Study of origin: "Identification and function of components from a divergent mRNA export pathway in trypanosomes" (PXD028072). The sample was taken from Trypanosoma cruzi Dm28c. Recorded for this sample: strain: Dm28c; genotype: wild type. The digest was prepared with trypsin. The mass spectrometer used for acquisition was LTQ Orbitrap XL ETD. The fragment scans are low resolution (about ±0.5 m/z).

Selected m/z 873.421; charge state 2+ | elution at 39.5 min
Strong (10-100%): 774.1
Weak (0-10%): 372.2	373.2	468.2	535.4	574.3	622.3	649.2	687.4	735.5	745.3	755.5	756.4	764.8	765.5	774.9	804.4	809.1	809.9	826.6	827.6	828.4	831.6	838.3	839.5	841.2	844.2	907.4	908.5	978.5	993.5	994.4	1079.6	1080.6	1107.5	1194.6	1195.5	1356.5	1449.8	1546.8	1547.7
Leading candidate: QAPPSADTAGDLSYPQK
Probability correct: 99%
Mods: none
Formula: C75H116N20O28
Monoisotopic mass: 1744.8268 Da
Matched intensity: 69%
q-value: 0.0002
Identified fragments: 774.1 -> y15(2+), 372.2 -> y3, 907.4 -> y8, 735.5 -> y6, 1079.6 -> y10, 1546.8 -> y15, 908.5 -> y8 13C, 1080.6 -> y10 13C, 622.3 -> y5, 373.2 -> y3 13C, 1547.7 -> y15 13C